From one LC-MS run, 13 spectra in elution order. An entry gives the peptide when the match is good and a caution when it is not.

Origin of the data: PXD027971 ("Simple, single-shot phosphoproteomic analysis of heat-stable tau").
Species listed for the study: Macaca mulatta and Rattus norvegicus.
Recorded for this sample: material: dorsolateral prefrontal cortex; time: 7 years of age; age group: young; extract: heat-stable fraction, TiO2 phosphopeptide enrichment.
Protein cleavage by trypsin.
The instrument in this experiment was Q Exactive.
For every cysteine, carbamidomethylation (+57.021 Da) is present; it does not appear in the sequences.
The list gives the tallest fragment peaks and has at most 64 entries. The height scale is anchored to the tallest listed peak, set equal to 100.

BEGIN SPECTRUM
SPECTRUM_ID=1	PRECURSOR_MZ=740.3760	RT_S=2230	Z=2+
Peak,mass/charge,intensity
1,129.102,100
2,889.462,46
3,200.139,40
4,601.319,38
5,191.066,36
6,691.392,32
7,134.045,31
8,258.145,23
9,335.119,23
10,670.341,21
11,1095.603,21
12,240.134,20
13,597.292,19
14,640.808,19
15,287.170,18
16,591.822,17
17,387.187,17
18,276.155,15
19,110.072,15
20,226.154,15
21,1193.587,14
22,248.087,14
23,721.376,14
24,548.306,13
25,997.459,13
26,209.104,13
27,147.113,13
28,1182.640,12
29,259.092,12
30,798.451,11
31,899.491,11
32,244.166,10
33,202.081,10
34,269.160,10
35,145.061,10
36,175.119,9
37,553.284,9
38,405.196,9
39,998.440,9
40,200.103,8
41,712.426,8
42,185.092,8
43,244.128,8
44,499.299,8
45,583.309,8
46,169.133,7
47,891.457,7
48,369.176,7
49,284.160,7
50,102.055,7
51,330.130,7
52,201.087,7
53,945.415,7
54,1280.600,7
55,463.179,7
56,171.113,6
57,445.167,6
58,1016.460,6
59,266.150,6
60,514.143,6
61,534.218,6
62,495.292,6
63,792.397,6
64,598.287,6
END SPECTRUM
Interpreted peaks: 147.113 -> y1, 276.155 -> y2, 405.196 -> y3, 601.319 -> y5, 997.459 -> y8, 1193.587 -> y10, 597.292 -> y10++, 1280.600 -> y11, 640.808 -> y11++, 200.139 -> b2, 287.170 -> b3, 712.426 -> b7, 129.102 -> y1-H2O, 258.145 -> y2-H2O, 387.187 -> y3-H2O, 583.309 -> y5-H2O, 670.341 -> y6-H3PO4, 899.491 -> y8-H3PO4, 1095.603 -> y10-H3PO4, 548.306 -> y10-H3PO4++, 1182.640 -> y11-H3PO4, 591.822 -> y11-H3PO4++, 269.160 -> b3-H2O, 284.160 -> b6-NH3++, 691.392 -> p-H3PO4++, 185.092 -> int(SP), 259.092 -> int(EE), 102.055 -> immonium E
Candidate: AKSPVTKS(ph)PVEEK, 0.98
Calculated mass: 1478.7382 Da; Precursor error: -0.5 ppm; Bond coverage: 8 of 12; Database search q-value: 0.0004; Order not fixed by the main ion series: A1-K2, P4-V5, T6-K7, P9-V10

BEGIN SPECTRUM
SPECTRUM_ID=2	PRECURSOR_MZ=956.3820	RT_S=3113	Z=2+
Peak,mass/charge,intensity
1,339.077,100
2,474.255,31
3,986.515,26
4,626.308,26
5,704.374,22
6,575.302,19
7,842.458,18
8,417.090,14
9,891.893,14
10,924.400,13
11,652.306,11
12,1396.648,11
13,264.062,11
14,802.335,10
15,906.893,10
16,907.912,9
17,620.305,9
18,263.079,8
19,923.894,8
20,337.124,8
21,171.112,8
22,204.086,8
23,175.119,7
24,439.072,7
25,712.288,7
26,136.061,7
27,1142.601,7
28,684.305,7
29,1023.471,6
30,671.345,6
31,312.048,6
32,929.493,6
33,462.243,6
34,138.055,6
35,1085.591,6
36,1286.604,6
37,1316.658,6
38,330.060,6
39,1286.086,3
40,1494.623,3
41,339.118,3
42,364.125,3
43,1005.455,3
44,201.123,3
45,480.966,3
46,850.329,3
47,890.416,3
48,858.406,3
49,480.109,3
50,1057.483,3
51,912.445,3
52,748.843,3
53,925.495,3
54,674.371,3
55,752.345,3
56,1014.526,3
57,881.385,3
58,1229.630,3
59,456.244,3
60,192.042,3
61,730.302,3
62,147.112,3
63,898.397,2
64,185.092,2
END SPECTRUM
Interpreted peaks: 147.112 -> y1, 474.255 -> y4, 575.302 -> y5, 674.371 -> y6, 842.458 -> y8, 929.493 -> y9, 986.515 -> y10, 1085.591 -> y11, 1142.601 -> y12, 1229.630 -> y13, 1316.658 -> y14, 456.244 -> y4-H2O
Candidate: S(ph)SSSS(ph)SSGVGSPAVTPTEK, 0.15; alternatively S(ph)SSS(ph)SSSGVGSPAVTPTEK, 0.10; alternatively S(ph)SS(ph)SSSSGVGSPAVTPTEK, 0.10; alternatively S(ph)S(ph)SSSSSGVGSPAVTPTEK, 0.10
The fragments leave the site open.

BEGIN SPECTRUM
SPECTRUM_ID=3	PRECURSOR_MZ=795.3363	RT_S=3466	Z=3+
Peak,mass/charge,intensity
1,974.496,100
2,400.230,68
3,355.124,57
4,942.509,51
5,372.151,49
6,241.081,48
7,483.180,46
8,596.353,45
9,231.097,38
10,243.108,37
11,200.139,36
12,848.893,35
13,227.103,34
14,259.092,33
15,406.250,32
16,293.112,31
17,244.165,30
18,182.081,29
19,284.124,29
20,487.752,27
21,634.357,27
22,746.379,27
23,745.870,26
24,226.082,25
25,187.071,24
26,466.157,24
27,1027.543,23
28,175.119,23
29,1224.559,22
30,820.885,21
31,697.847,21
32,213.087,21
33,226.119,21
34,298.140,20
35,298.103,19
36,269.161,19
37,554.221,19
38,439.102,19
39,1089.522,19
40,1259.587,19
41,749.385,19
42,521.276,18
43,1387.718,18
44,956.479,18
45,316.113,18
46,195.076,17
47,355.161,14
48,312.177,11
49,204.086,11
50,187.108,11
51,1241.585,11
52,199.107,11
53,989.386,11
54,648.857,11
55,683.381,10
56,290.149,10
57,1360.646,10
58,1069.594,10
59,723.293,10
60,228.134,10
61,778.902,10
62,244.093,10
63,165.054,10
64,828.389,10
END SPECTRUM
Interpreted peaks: 406.250 -> y3, 521.276 -> y4, 634.357 -> y5, 749.385 -> y6, 974.496 -> y8, 487.752 -> y8++, 1089.522 -> y9, 259.092 -> b2, 956.479 -> y8-H2O, 1259.587 -> y11-H3PO4, 1360.646 -> y12-H3PO4, 241.081 -> b2-H2O, 355.124 -> b3-H2O, 483.180 -> b4-H2O, 554.221 -> b5-H2O, 231.097 -> a2, 226.119 -> int(AGP), 284.124 -> int(GPE), 298.140 -> int(PEA), 355.161 -> int(AGPE), 372.151 -> int(ENQ)
Candidate: EENQAGPEATTS(ph)DPQDLDMKK, 0.60; alternatively EENQAGPEATT(ph)SDPQDLDMKK, 0.20; alternatively EENQAGPEAT(ph)TSDPQDLDMKK, 0.05
The fragments leave the site open.

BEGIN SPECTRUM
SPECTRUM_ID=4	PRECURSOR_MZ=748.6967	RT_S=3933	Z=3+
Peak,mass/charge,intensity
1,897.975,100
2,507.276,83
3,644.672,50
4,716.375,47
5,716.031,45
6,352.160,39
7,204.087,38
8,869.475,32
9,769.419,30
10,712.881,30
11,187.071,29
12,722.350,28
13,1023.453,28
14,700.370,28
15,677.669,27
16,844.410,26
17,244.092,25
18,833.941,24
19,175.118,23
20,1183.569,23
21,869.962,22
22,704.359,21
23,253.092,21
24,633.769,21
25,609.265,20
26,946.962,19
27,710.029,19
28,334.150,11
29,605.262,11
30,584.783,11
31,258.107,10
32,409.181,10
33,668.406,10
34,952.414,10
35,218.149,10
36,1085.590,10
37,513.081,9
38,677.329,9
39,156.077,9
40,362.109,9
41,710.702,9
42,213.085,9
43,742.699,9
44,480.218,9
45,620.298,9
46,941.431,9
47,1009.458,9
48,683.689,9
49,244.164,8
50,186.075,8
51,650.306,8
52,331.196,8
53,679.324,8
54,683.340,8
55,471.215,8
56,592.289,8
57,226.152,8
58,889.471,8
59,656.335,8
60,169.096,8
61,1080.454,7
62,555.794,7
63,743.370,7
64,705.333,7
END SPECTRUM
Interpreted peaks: 175.118 -> y1, 507.276 -> y10++, 705.333 -> y13++, 946.962 -> y18++, 677.329 -> y19+++, 352.160 -> b3, 409.181 -> b4, 480.218 -> b5, 609.265 -> b6, 722.350 -> b7, 656.335 -> y13-H3PO4++, 712.881 -> y14-H3PO4++, 769.419 -> y15-H3PO4++, 833.941 -> y16-H3PO4++, 869.475 -> y17-H3PO4++, 897.975 -> y18-H3PO4++, 334.150 -> b3-H2O, 716.031 -> p-H3PO4+++, 742.699 -> p-H2O+++, 253.092 -> int(DH), 258.107 -> int(GAE)
Candidate: VDHGAEIITQS(ph)PGRSSVASPR, 0.75; alternatively VDHGAEIIT(ph)QSPGRSSVASPR, 0.10
The fragments leave the site open.

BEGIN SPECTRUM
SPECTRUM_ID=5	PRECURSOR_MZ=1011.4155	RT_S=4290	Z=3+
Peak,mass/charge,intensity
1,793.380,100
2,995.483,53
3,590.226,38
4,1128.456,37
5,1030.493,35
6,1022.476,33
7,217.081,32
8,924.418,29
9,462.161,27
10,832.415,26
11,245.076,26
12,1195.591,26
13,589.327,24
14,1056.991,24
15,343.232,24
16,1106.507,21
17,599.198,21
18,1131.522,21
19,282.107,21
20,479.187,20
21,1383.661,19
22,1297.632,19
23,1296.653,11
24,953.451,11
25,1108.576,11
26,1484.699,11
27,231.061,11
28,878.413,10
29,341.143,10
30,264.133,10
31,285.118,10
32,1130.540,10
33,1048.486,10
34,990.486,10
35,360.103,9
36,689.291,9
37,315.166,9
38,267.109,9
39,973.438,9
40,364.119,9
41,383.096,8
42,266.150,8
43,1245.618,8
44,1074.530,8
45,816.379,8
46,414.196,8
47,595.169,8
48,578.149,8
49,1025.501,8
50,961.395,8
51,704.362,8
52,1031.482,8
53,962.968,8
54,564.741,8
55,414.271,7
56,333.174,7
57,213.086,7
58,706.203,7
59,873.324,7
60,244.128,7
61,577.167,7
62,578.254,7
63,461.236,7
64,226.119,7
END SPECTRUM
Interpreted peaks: 333.174 -> y3, 461.236 -> y4, 589.327 -> y5, 704.362 -> y6, 832.415 -> y7, 995.483 -> y8, 1108.576 -> y9, 1195.591 -> y10, 1296.653 -> y11, 1383.661 -> y12, 1484.699 -> y13, 816.379 -> y14++, 924.418 -> y16++, 1022.476 -> y18++, 383.096 -> b3, 595.169 -> b5, 315.166 -> y3-H2O, 1056.991 -> y19-H3PO4++, 1106.507 -> y20-H3PO4++, 285.118 -> b3-H3PO4, 577.167 -> b5-H2O, 578.149 -> b5-NH3, 706.203 -> b6-NH3, 341.143 -> int(PDQ), 364.119 -> int(SEM(ox))
Candidate: QSS(ph)PDQVS(ph)PVSEM(ox)TSTSLYQDKQEGK, 0.70; alternatively QS(ph)SPDQVS(ph)PVSEM(ox)TSTSLYQDKQEGK, 0.20
The fragments leave the site open.

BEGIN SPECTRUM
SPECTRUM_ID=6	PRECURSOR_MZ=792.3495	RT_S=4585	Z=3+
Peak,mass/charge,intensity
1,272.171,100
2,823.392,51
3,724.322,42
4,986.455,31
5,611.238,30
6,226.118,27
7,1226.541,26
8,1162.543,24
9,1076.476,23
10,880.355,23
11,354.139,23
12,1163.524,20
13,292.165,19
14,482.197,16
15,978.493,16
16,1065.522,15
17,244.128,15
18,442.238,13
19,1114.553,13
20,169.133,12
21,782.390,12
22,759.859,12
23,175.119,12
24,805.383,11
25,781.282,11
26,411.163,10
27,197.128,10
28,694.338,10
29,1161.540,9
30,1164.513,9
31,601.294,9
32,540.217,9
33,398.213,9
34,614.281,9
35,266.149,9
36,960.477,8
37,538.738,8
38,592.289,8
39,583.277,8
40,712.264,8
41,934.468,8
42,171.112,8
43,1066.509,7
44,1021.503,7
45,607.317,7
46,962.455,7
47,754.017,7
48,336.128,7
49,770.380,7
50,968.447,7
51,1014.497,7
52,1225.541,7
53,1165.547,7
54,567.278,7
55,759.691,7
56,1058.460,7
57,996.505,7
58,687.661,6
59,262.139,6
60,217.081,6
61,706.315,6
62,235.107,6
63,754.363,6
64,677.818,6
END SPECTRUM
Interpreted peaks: 175.119 -> y1, 272.171 -> y2, 540.217 -> y4, 712.264 -> y6, 217.081 -> b2, 354.139 -> b3, 411.163 -> b4, 482.197 -> b5, 611.238 -> b6, 724.322 -> b7, 823.392 -> b8, 986.455 -> b9, 1114.553 -> b10, 601.294 -> b11++, 442.238 -> y4-H3PO4, 614.281 -> y6-H3PO4, 781.282 -> y7-H3PO4, 880.355 -> y8-H3PO4, 1076.476 -> y10-H3PO4, 538.738 -> y10-H3PO4++, 962.455 -> y18-H3PO4++, 336.128 -> b3-H2O, 706.315 -> b7-H2O, 805.383 -> b8-H2O, 968.447 -> b9-H2O, 592.289 -> b11-H2O++, 759.691 -> p-H3PO4+++, 169.133 -> int(PV-CO), 197.128 -> int(PV), 292.165 -> int(YK)
Candidate: TDHGAEIVYKSPVVS(ph)GDTS(ph)PR, 0.95
Calculated mass: 2374.0243 Da; Precursor error: +1.0 ppm; Bond coverage: 14 of 20; Order not fixed by the main ion series: T1-D2, P12-S15, G16-D17, T18-S19

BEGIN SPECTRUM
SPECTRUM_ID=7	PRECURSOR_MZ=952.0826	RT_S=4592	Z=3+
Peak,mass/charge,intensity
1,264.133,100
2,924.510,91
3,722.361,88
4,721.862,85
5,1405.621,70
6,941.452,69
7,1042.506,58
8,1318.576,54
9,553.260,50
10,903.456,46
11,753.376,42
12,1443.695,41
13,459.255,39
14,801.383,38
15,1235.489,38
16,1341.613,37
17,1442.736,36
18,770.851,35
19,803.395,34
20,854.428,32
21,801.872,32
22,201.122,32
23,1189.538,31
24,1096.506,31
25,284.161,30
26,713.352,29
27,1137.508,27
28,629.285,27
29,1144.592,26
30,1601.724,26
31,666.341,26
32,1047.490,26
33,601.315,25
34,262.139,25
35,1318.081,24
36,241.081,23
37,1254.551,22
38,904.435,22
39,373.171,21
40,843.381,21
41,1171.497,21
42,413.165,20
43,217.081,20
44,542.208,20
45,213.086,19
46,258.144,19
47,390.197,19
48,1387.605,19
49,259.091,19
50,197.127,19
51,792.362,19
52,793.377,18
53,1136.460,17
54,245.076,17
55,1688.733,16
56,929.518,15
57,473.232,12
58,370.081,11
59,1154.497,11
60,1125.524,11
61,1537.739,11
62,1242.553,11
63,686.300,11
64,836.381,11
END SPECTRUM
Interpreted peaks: 262.139 -> y2, 390.197 -> y3, 553.260 -> y4, 666.341 -> y5, 753.376 -> y6, 854.428 -> y7, 941.452 -> y8, 1042.506 -> y9, 1189.538 -> y10, 1318.576 -> y11, 1405.621 -> y12, 1601.724 -> y14, 217.081 -> b2, 473.232 -> b4, 373.171 -> y3-NH3, 1341.613 -> y12-CH4SO, 1387.605 -> y12-H2O, 1537.739 -> y14-CH4SO, 792.362 -> y14-H2O++, 836.381 -> y15-NH3++, 629.285 -> b6-H3PO4, 1235.489 -> b11-H2O, 284.161 -> int(VSP)
Candidate: SEKQSS(ph)PDQVSPVSEM(ox)TSTSLYQDK, 0.65; alternatively SEKQS(ph)SPDQVSPVSEM(ox)TSTSLYQDK, 0.30
The fragments leave the site open.

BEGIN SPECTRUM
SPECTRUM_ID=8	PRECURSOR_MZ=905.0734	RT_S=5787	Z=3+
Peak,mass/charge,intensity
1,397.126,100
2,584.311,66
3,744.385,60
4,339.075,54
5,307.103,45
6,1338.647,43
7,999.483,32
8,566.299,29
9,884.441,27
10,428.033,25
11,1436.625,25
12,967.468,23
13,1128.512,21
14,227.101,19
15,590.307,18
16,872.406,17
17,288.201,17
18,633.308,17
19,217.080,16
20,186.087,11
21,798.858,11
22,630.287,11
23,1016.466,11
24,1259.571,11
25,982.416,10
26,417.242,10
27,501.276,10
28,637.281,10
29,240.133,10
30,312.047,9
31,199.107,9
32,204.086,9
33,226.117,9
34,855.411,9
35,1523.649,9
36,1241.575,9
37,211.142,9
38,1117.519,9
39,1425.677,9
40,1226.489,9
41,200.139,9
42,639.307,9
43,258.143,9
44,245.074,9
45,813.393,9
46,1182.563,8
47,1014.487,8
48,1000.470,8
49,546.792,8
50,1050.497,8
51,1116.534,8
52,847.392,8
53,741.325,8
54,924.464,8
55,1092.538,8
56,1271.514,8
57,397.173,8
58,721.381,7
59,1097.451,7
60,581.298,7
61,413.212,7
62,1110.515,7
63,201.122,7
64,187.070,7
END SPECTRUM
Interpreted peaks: 288.201 -> y2, 417.242 -> y3, 744.385 -> y6, 982.416 -> y8, 1097.451 -> y9, 1226.489 -> y10, 1436.625 -> y12, 1523.649 -> y13, 1016.466 -> y18++, 501.276 -> b4, 884.441 -> y8-H3PO4, 999.483 -> y9-H3PO4, 1128.512 -> y10-H3PO4, 1338.647 -> y12-H3PO4, 1425.677 -> y13-H3PO4, 967.468 -> y18-H3PO4++, 584.311 -> b5-H3PO4, 546.792 -> b10-H3PO4++, 1259.571 -> b11-H2O, 590.307 -> b11-H3PO4++, 630.287 -> b11-H2O++, 872.406 -> p-H3PO4+++, 187.070 -> int(DA), 199.107 -> int(PT), 201.122 -> int(LS), 211.142 -> int(PI), 217.080 -> int(ED-CO), 245.074 -> int(ED)
Candidate: ERSKT(ph)PPSNLSPIEDAS(ph)PTEELR, 0.80; alternatively ERS(ph)KTPPSNLSPIEDAS(ph)PTEELR, 0.05
The fragments leave the site open.

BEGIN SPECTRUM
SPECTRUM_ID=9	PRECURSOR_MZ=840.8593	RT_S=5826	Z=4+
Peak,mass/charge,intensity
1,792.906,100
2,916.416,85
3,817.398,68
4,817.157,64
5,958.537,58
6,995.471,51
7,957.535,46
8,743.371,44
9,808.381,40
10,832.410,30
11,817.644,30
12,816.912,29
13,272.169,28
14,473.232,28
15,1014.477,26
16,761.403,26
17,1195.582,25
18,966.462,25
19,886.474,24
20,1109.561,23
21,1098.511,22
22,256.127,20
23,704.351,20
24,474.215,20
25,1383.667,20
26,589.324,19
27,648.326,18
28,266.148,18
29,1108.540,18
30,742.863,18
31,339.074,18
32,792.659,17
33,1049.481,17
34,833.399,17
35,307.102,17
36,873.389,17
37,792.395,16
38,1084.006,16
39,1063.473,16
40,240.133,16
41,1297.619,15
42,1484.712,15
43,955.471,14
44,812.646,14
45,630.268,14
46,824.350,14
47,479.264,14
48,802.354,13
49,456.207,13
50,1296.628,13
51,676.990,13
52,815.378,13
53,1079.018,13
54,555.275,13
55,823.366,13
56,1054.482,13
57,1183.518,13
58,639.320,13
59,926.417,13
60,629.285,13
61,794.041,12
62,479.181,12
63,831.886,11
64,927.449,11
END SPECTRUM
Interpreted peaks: 589.324 -> y5, 704.351 -> y6, 832.410 -> y7, 995.471 -> y8, 1195.582 -> y10, 1296.628 -> y11, 1383.667 -> y12, 1484.712 -> y13, 742.863 -> y13++, 808.381 -> y14++, 916.416 -> y16++, 1014.477 -> y18++, 473.232 -> b4, 815.378 -> y7-NH3, 1098.511 -> y20-H3PO4++, 456.207 -> b4-NH3, 629.285 -> b6-H3PO4, 824.350 -> b15-H3PO4++
Candidate: SEKQSS(ph)PDQVS(ph)PVSEMTSTSLYQDKQEGK, 0.75; alternatively SEKQS(ph)SPDQVS(ph)PVSEMTSTSLYQDKQEGK, 0.25
The fragments leave the site open.

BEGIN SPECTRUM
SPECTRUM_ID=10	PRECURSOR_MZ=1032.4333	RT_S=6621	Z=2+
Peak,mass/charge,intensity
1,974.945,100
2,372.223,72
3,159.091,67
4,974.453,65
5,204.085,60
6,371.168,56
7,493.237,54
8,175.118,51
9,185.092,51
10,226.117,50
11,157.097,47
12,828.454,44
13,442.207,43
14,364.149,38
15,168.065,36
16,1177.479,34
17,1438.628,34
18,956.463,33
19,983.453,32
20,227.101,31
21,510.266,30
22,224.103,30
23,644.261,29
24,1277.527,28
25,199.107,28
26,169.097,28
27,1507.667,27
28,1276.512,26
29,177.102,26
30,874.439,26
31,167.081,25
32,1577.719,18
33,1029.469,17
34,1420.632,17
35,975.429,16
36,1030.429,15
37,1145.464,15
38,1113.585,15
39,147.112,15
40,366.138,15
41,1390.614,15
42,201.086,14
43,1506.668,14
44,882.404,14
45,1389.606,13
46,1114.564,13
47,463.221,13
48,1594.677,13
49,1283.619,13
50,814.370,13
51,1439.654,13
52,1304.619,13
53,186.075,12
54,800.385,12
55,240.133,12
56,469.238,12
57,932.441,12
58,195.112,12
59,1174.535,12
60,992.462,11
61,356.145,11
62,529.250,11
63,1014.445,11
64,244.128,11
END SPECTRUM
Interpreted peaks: 147.112 -> y1, 372.223 -> y3, 1030.429 -> y8, 1145.464 -> y9, 1420.632 -> y11, 185.092 -> b2, 371.168 -> b3, 442.207 -> b4, 529.250 -> b5, 644.261 -> b6, 1438.628 -> b12, 932.441 -> y8-H3PO4, 167.081 -> b2-H2O, 1507.667 -> b13-H2O, 1594.677 -> b14-H3PO4, 157.097 -> a2, 983.453 -> p-H3PO4++, 159.091 -> immonium W
Candidate: SPWASDFKDFQESS(ph)PQK, 0.75; alternatively SPWASDFKDFQES(ph)SPQK, 0.15
The fragments leave the site open.

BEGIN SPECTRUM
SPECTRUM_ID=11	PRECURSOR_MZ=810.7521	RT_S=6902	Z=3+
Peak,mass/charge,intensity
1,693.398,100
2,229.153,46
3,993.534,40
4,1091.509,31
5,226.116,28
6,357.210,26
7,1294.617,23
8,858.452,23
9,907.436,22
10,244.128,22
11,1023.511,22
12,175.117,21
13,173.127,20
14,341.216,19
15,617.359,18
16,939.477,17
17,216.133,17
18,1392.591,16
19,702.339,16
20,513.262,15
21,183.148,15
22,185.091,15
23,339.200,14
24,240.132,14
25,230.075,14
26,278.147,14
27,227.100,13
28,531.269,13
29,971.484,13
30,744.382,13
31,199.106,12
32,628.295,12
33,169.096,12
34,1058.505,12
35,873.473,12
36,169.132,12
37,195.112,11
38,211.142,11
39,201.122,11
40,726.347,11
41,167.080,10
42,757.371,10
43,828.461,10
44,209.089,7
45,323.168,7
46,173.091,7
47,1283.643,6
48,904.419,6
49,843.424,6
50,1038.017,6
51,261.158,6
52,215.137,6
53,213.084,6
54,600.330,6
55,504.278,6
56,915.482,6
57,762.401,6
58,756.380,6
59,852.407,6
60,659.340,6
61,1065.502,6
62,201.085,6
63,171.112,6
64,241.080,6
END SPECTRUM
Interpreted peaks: 175.117 -> y1, 693.398 -> y6, 1058.505 -> y9, 907.436 -> y17++, 244.128 -> b2, 357.210 -> b3, 504.278 -> b4, 617.359 -> b5, 858.452 -> y17-H3PO4++, 226.116 -> b2-H2O, 227.100 -> b2-NH3, 339.200 -> b3-H2O, 600.330 -> b5-NH3, 216.133 -> a2, 513.262 -> int(PSGSLA)
Candidate: DKIFLPSGSLADKSPT(ph)PPNLPR, 0.60; alternatively DKIFLPSGSLADKS(ph)PTPPNLPR, 0.20; alternatively DKIFLPS(ph)GSLADKSPTPPNLPR, 0.05
The fragments leave the site open.
From protein: Rho GTPase-activating protein 32 (ARHGAP32, A0A5F8AFZ7)

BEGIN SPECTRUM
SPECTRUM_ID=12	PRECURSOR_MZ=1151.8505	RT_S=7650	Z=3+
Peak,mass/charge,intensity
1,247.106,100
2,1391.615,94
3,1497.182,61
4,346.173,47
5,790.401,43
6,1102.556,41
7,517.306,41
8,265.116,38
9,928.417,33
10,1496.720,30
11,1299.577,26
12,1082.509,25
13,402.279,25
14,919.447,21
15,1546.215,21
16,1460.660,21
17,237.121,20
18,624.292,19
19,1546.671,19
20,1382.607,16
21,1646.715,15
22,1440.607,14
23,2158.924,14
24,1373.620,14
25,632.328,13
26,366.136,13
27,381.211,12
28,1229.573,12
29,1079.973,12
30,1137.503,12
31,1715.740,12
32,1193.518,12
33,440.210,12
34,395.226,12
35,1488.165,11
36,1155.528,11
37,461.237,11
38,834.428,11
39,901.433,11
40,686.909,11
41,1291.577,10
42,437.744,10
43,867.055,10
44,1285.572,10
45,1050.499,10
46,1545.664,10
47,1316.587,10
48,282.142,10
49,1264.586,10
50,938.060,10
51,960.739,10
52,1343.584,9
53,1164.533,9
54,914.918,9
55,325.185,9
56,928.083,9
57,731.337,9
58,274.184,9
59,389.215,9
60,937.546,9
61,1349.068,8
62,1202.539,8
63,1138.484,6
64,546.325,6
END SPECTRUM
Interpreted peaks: 274.184 -> y2, 402.279 -> y3, 517.306 -> y4, 632.328 -> y5, 790.401 -> y7, 919.447 -> y8, 1082.509 -> y9, 1229.573 -> y10, 1316.587 -> y11, 1373.620 -> y12, 1460.660 -> y13, 1646.715 -> y15, 1440.607 -> y26++, 1545.664 -> y28++, 265.116 -> b2, 461.237 -> b4, 901.433 -> y8-H2O, 1299.577 -> y11-NH3, 1715.740 -> y16-H3PO4, 914.918 -> y17-H3PO4++, 2158.924 -> y20-H3PO4, 1079.973 -> y20-H3PO4++, 1137.503 -> y21-H3PO4++, 1391.615 -> y26-H3PO4++, 1488.165 -> y27-H2O++, 1546.215 -> y29-H3PO4++, 247.106 -> b2-H2O, 346.173 -> b3-H2O, 237.121 -> a2, 282.142 -> int(PSP), 325.185 -> int(PVQ), 381.211 -> int(PSPV), 395.226 -> int(PLPS), 440.210 -> int(PVQD), 624.292 -> int(PSPVQD)
Candidate: YTVPLPSPVQDSENLS(ph)GESGSFYEGTDDKVR, 0.95
Calculated mass: 3452.5297 Da; Precursor error: -0.0 ppm; Bond coverage: 16 of 30; Order not fixed by the main ion series: Y1-T2, P6-S16, G17-E18, G25-T26, V30-R31

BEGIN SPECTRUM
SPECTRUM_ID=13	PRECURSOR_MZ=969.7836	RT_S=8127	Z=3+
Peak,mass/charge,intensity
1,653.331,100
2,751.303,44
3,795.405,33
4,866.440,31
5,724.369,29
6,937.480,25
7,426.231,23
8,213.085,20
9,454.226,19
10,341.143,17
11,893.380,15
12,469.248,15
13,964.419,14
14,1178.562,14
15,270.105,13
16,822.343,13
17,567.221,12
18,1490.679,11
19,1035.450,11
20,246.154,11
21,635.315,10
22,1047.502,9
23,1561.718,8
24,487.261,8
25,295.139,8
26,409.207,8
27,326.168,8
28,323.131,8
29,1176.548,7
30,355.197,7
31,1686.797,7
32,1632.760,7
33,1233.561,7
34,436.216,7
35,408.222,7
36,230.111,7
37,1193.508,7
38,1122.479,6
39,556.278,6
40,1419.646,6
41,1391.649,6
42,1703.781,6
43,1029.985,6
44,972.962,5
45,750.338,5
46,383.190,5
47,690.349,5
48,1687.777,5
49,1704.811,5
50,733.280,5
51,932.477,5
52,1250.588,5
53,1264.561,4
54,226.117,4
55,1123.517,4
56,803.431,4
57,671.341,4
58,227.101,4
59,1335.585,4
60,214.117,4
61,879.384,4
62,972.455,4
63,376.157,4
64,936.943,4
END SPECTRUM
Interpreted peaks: 246.154 -> y2, 567.221 -> y5, 751.303 -> y7, 376.157 -> y7++, 822.343 -> y8, 893.380 -> y9, 964.419 -> y10, 1035.450 -> y11, 226.117 -> b3, 341.143 -> b4, 454.226 -> b5, 1686.797 -> b17, 936.943 -> b18++, 972.455 -> b19++, 469.248 -> y5-H3PO4, 556.278 -> y6-H3PO4, 653.331 -> y7-H3PO4, 724.369 -> y8-H3PO4, 795.405 -> y9-H3PO4, 866.440 -> y10-H3PO4, 937.480 -> y11-H3PO4, 1029.985 -> y21-H3PO4++, 1178.562 -> y24-H3PO4++, 323.131 -> b4-H2O, 436.216 -> b5-H2O, 426.231 -> a5, 213.085 -> int(PD), 214.117 -> int(AAA), 270.105 -> int(GPD), 326.168 -> int(PDL), 383.190 -> int(GPDL), 972.962 -> b19++ iso1
Candidate: AGPDLPSLPSHALEDEGWAAAAPSPGS(ph)AR, 0.70; alternatively AGPDLPSLPSHALEDEGWAAAAPS(ph)PGSAR, 0.15
The fragments leave the site open.
From protein: CDC42 effector protein 4 (CDC42EP4, F7F354)